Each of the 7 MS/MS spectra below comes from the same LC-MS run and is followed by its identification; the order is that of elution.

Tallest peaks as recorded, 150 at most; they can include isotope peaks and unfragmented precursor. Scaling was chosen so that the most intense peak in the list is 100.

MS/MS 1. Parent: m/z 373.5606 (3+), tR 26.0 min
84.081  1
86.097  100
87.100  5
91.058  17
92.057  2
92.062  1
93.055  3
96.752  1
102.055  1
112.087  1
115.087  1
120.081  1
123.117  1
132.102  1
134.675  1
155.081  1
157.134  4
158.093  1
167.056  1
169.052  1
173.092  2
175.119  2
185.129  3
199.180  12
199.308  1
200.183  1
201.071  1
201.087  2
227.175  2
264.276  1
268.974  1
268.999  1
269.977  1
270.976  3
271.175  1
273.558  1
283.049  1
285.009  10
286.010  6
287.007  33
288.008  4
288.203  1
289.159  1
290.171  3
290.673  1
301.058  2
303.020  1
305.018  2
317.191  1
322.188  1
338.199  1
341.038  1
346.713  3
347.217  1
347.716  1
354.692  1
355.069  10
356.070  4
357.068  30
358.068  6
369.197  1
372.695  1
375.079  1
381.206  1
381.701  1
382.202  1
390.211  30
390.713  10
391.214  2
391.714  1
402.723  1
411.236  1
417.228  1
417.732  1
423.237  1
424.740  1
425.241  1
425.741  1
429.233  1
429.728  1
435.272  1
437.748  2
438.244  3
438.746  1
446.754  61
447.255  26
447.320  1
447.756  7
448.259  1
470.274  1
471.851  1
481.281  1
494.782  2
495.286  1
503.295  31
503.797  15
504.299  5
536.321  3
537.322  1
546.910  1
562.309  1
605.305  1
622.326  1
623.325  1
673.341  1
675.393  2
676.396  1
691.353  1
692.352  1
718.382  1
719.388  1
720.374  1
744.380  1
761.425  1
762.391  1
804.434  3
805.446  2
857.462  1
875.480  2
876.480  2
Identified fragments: 132.102 (y1 +L) | 288.203 (y2 +R) | 435.272 (y3 +F) | 536.321 (y4 +T) | 346.713 (y5²⁺ +R) | 411.236 (y6²⁺ +E) | 446.754 (y7²⁺ +A) | 503.295 (y8²⁺ +L) | 227.175 (b2 +IL) | 271.175 (y2-NH3) | 675.393 (y5-NH3) | 338.199 (y5-NH3²⁺) | 804.434 (y6-NH3) | 402.723 (y6-NH3²⁺) | 875.480 (y7-NH3) | 437.748 (y7-H2O²⁺) | 438.244 (y7-NH3²⁺) | 494.782 (y8-NH3²⁺) | 199.180 (a2) | 157.134 (internal LA-CO) | 173.092 (internal AE-CO) | 185.129 (internal LA) | 201.087 (internal AE) | 470.274 (internal LAER) | 86.097 (Imm-L/I) | 102.055 (Imm-E) | 112.087 (Imm-R-NH3) | 120.081 (Imm-F) | 87.100 (Imm-L/I M+1) | 200.183 (a2 M+1) | 347.217 (y5²⁺ M+1) | 347.716 (y5²⁺ M+2) | 438.746 (y7-NH3²⁺ M+1) | 447.255 (y7²⁺ M+1) | 447.756 (y7²⁺ M+2) | 448.259 (y7²⁺ M+3) | 495.286 (y8-NH3²⁺ M+1) | 503.797 (y8²⁺ M+1) | 504.299 (y8²⁺ M+2) | 537.322 (y4 M+1) | 676.396 (y5-NH3 M+1) | 876.480 (y7-NH3 M+1)
Match: ILAERTFRL
Confidence: high
Monoisotopic mass: 1117.6608 Da; Explained intensity: 59%; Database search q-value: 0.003; Residues the ladder does not order: none

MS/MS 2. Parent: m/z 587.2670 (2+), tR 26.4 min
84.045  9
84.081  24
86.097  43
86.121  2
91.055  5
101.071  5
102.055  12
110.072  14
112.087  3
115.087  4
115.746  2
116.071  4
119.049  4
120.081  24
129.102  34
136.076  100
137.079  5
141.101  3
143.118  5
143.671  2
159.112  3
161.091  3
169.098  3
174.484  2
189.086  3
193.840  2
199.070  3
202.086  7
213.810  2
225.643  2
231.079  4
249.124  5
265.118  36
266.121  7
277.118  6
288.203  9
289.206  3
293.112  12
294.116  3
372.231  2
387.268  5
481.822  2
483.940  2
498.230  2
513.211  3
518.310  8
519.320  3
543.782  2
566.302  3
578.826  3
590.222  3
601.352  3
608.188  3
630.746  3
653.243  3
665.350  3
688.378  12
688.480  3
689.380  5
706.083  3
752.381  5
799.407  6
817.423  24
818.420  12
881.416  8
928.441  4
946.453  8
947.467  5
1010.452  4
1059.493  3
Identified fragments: 288.203 (y2 +RL) | 387.268 (y3 +V) | 518.310 (y4 +M) | 665.350 (y5 +M[Oxidation]) | 752.381 (y6 +S) | 881.416 (y7 +E) | 1010.452 (y8 +E) | 293.112 (b2 +YE) | 601.352 (y5-CH4SO) | 688.378 (y6-CH4SO) | 817.423 (y7-CH4SO) | 513.211 (b8-NH3²⁺) | 265.118 (a2) | 84.045 (Imm-E-H2O) | 86.097 (Imm-L/I) | 102.055 (Imm-E) | 112.087 (Imm-R-NH3) | 136.076 (Imm-Y) | 137.079 (Imm-Y M+1) | 266.121 (a2 M+1) | 289.206 (y2 M+1) | 294.116 (b2 M+1) | 689.380 (y6-CH4SO M+1) | 818.420 (y7-CH4SO M+1)
Match: YEESM[Oxidation]MVRL
Confidence: high
Monoisotopic mass: 1172.5206 Da; Explained intensity: 58%; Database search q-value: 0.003; Residues the ladder does not order: R8-L9

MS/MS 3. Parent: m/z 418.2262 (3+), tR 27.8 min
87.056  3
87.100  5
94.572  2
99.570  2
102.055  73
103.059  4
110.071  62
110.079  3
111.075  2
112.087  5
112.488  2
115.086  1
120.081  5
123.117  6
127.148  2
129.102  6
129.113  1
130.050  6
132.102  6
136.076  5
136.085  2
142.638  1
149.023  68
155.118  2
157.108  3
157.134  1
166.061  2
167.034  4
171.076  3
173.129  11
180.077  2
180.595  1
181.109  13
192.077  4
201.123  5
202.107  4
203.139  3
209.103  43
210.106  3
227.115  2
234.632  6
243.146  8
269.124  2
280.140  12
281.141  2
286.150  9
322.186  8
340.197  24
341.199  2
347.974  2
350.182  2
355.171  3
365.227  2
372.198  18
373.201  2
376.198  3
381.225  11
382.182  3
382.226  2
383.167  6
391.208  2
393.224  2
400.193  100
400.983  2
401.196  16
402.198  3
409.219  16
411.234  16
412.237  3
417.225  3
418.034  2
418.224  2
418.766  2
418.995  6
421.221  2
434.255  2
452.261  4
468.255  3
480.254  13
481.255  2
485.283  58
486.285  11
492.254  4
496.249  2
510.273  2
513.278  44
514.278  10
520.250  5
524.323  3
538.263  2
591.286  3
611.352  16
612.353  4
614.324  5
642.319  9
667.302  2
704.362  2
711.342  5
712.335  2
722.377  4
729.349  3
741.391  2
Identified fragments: 132.102 (y1 +L) | 203.139 (y2 +A) | 340.197 (y3 +H) | 411.234 (y4 +A) | 524.323 (y5 +L) | 611.352 (y6 +S) | 286.150 (b2 +RE) | 400.193 (b3 +N) | 513.278 (b4 +I) | 642.319 (b5 +E) | 729.349 (b6 +S) | 322.186 (y3-H2O) | 393.224 (y4-H2O) | 722.377 (y7-H2O) | 269.124 (b2-NH3) | 382.182 (b3-H2O) | 383.167 (b3-NH3) | 496.249 (b4-NH3) | 711.342 (b6-H2O) | 129.113 (a1) | 372.198 (a3) | 485.283 (a4) | 614.324 (a5) | 418.224 (precursor³⁺) | 173.129 (internal SL-CO) | 181.109 (internal AH-CO) | 201.123 (internal SL) | 209.103 (internal AH) | 280.140 (internal AHA) | 409.219 (internal SLAH) | 87.056 (Imm-N) | 102.055 (Imm-E) | 110.071 (Imm-H) | 112.087 (Imm-R-NH3) | 103.059 (Imm-E M+1) | 111.075 (Imm-H M+1) | 210.106 (internal AH M+1) | 281.141 (internal AHA M+1) | 341.199 (y3 M+1) | 373.201 (a3 M+1) | 401.196 (b3 M+1) | 402.198 (b3 M+2) | 412.237 (y4 M+1) | 486.285 (a4 M+1) | 514.278 (b4 M+1) | 612.353 (y6 M+1)
Match: RENIESLAHAL
Confidence: high
Monoisotopic mass: 1251.6571 Da; Explained intensity: 73%; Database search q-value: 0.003; Residues the ladder does not order: R1-E2

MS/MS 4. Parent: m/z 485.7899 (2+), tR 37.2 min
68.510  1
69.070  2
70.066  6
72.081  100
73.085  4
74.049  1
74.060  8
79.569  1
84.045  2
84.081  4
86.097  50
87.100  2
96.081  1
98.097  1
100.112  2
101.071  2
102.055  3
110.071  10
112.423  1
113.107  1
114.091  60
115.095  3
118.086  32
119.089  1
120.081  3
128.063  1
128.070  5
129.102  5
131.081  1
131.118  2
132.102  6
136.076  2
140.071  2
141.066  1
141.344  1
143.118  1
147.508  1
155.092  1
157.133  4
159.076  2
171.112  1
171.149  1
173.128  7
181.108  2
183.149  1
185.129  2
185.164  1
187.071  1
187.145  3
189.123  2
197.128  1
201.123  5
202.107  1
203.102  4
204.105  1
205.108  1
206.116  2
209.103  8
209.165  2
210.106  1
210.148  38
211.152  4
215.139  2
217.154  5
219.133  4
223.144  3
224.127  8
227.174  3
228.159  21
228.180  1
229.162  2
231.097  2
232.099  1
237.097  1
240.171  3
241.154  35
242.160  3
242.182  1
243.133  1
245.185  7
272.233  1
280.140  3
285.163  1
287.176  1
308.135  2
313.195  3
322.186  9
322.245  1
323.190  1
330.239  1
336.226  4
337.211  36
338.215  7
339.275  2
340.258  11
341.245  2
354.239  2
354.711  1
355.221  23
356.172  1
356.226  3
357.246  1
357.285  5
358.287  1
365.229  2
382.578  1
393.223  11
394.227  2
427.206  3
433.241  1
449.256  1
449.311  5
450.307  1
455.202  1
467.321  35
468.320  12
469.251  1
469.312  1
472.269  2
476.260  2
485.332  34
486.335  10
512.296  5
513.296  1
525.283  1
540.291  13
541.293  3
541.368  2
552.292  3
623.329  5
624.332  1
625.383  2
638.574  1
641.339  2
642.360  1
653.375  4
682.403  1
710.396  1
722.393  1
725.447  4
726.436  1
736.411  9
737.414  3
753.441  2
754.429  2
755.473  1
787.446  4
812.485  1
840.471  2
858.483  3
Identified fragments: 118.086 (y1 +V) | 217.154 (y2 +V) | 185.129 (b2 +IA) | 322.186 (b3 +H) | 393.223 (b4 +A) | 540.291 (b5 +F) | 653.375 (b6 +I) | 754.429 (b7 +T) | 736.411 (b7-H2O) | 157.133 (a2) | 365.229 (a4) | 512.296 (a5) | 625.383 (a6) | 280.140 (internal AHA) | 356.172 (internal HAF) | 427.206 (internal AHAF) | 433.241 (internal AFIT) | 469.251 (internal HAFI) | 72.081 (Imm-V) | 74.060 (Imm-T) | 86.097 (Imm-L/I) | 110.071 (Imm-H) | 120.081 (Imm-F) | 73.085 (Imm-V M+1) | 87.100 (Imm-L/I M+1) | 119.089 (y1 M+1) | 323.190 (b3 M+1) | 394.227 (b4 M+1) | 513.296 (a5 M+1) | 541.293 (b5 M+1) | 737.414 (b7-H2O M+1)
Match: IAHAFITVV
Confidence: high
Monoisotopic mass: 969.5648 Da; Explained intensity: 35%; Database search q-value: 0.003; Residues the ladder does not order: I1-A2

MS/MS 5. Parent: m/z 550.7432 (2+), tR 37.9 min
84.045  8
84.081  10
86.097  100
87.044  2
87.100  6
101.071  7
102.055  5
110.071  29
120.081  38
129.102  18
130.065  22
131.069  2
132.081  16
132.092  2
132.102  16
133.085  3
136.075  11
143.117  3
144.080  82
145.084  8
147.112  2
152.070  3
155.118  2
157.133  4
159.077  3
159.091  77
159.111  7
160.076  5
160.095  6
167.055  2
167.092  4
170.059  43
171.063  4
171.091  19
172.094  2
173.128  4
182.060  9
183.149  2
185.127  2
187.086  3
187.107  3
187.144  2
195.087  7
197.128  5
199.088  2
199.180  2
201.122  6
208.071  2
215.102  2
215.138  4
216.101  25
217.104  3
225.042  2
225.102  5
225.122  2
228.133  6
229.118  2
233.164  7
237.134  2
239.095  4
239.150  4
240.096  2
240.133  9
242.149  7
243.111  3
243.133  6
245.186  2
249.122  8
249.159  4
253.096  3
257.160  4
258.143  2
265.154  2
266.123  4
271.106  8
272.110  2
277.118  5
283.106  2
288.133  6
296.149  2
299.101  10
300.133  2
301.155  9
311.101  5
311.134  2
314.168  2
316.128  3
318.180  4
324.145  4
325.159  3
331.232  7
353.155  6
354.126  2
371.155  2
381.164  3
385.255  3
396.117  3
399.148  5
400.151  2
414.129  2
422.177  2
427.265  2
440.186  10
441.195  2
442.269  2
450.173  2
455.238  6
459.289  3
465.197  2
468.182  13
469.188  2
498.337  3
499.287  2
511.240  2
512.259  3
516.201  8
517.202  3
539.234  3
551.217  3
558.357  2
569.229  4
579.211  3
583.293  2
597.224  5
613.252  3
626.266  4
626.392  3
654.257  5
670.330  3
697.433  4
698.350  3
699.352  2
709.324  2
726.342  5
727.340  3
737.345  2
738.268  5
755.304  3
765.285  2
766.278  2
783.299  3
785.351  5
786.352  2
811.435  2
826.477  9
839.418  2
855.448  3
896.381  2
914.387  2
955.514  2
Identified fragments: 132.102 (y1 +L) | 318.180 (y2 +W) | 455.238 (y3 +H) | 512.259 (y4 +G) | 583.293 (y5 +A) | 670.330 (y6 +S) | 785.351 (y7 +D) | 914.387 (y8 +E) | 316.128 (b2 +WE) | 783.299 (b7) | 896.381 (y8-H2O) | 765.285 (b7-H2O) | 288.133 (a2) | 755.304 (a7) | 266.123 (internal AGH) | 353.155 (internal SAGH) | 381.164 (internal GHW) | 84.045 (Imm-E-H2O) | 86.097 (Imm-L/I) | 102.055 (Imm-E) | 110.071 (Imm-H) | 159.091 (Imm-W) | 87.100 (Imm-L/I M+1) | 160.095 (Imm-W M+1) | 786.352 (y7 M+1)
Match: WEDSAGHWL
Confidence: high
Monoisotopic mass: 1099.4723 Da; Explained intensity: 30%; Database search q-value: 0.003; Residues the ladder does not order: none

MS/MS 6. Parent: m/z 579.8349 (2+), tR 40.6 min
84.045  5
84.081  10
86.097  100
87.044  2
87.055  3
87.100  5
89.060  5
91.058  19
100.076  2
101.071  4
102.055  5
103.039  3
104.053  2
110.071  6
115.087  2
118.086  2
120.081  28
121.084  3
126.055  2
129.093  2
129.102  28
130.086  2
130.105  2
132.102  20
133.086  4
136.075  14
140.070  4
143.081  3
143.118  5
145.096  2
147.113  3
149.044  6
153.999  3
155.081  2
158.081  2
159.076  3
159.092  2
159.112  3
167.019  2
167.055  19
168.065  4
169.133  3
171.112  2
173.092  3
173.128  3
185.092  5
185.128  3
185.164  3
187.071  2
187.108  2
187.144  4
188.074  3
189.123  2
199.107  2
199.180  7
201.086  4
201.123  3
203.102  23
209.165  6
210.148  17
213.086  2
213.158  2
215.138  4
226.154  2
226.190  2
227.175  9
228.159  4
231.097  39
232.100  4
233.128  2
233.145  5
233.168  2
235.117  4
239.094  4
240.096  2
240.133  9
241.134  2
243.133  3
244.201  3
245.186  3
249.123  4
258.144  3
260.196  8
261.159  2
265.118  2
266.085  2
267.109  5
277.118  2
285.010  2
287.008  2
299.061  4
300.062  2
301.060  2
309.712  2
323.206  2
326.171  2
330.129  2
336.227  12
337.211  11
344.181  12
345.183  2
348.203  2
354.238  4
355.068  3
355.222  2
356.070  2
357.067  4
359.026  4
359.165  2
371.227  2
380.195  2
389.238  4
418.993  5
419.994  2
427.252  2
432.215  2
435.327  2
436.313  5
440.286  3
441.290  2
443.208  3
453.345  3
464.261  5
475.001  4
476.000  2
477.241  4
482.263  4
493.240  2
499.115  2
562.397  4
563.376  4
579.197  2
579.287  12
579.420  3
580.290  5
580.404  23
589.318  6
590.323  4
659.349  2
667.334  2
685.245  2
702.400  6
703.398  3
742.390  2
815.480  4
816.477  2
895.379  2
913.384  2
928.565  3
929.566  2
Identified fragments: 132.102 (y1 +L) | 260.196 (y2 +K) | 389.238 (y3 +E) | 589.318 (y5 +AE) | 702.400 (y6 +I) | 815.480 (y7 +L) | 928.565 (y8 +L) | 231.097 (b2 +TE) | 344.181 (b3 +L) | 371.227 (y3-H2O) | 213.086 (b2-H2O) | 326.171 (b3-H2O) | 203.102 (a2) | 330.129 (internal AEE) | 427.252 (internal LIAE) | 84.045 (Imm-E-H2O) | 84.081 (Imm-K-NH3) | 86.097 (Imm-L/I) | 102.055 (Imm-E) | 87.100 (Imm-L/I M+1) | 232.100 (b2 M+1) | 345.183 (b3 M+1) | 590.323 (y5 M+1) | 703.398 (y6 M+1) | 816.477 (y7 M+1) | 929.566 (y8 M+1)
Match: TELLIAEEKL
Confidence: high
Monoisotopic mass: 1157.6544 Da; Explained intensity: 35%; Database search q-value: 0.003; Residues the ladder does not order: T1-E2, A6-E7

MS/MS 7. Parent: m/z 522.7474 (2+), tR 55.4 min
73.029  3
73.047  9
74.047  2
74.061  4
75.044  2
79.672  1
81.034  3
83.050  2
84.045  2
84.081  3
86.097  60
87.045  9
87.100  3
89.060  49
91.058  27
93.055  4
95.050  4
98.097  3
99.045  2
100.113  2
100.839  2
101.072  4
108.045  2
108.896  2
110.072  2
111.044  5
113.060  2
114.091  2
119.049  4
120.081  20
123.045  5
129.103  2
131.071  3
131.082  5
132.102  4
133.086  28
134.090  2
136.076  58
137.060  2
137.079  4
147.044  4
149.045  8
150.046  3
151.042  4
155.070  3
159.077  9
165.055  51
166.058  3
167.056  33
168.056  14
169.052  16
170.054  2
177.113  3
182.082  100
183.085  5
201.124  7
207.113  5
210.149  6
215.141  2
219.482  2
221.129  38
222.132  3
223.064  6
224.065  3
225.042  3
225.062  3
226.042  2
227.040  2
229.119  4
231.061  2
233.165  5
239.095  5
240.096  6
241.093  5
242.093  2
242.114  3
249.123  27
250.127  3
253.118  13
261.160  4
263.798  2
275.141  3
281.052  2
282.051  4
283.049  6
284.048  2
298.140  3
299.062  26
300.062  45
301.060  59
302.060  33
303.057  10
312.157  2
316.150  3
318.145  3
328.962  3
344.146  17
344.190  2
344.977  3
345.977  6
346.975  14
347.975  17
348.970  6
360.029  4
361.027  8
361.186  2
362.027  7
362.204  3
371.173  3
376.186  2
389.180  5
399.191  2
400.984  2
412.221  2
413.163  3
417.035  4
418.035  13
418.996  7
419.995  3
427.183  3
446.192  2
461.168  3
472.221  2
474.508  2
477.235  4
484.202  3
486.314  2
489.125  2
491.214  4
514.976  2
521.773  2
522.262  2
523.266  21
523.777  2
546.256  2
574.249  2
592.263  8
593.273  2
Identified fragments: 182.082 (y1 +Y) | 253.118 (y2 +A) | 249.123 (b2 +TF) | 362.204 (b3 +I) | 477.235 (b4 +D) | 592.263 (b5 +D) | 574.249 (b5-H2O) | 74.061 (a1) | 221.129 (a2) | 298.140 (internal DIS-H2O) | 316.150 (internal DIS) | 344.146 (internal IDD) | 376.186 (internal FID) | 491.214 (internal FIDD) | 86.097 (Imm-L/I) | 120.081 (Imm-F) | 136.076 (Imm-Y) | 87.100 (Imm-L/I M+1) | 137.079 (Imm-Y M+1) | 183.085 (y1 M+1) | 222.132 (a2 M+1) | 250.127 (b2 M+1)
Match: TFIDDISAY
Confidence: high
Monoisotopic mass: 1043.4811 Da; Explained intensity: 33%; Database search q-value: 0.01; Residues the ladder does not order: T1-F2, I6-S7

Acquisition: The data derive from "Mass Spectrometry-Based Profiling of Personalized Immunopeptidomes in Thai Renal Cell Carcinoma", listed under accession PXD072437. The sample material stems from Homo sapiens. Experimental condition: material: kidney tumour tissue; clinical group: renal cell carcinoma; extract: HLA class I immunopeptides (W6/32 immunoprecipitation); fraction: 5. The peptides were measured without protease digestion. Spectra were acquired on Q Exactive HF.